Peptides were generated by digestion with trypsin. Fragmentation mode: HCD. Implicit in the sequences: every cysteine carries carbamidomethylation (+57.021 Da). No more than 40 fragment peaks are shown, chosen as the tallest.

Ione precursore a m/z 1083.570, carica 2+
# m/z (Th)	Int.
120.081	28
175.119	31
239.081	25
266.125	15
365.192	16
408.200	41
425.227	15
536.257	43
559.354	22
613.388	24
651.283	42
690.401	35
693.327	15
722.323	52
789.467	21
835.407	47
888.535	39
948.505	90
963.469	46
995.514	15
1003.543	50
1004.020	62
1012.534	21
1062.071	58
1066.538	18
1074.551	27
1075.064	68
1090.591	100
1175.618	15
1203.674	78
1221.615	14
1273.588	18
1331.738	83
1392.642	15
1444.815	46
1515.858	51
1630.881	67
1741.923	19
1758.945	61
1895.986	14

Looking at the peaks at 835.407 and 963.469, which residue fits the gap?
The distance between the peaks is 128.062, which fits the residue mass of glutamine (Q), 128.059.

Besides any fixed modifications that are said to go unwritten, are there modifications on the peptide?
Yes. Present: carbamylation on the N-terminus.

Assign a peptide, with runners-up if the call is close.
(carb)-VQHQDALQISDVVMASLLR, probability 99%

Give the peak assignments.
175.119 y1; 266.125 int QH; 408.200 b3; 536.257 b4; 559.354 y5; 651.283 b5; 690.401 y6; 722.323 b6; 789.467 y7; 835.407 b7; 888.535 y8; 948.505 y17^2; 963.469 b8; 1004.020 y18-NH3^2; 1012.534 y18^2; 1075.064 precursor-NH3^2; 1090.591 y10; 1203.674 y11; 1331.738 y12; 1444.815 y13; 1515.858 y14; 1630.881 y15; 1741.923 y16-NH3; 1758.945 y16; 1895.986 y17

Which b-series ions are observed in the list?
b3, b4, b5, b6, b7 and b8.

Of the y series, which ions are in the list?
y1, y5, y6, y7, y8, y10, y11, y12, y13, y14, y15, y16, y17 and y18.

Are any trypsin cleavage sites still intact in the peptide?
Missed cleavages: none.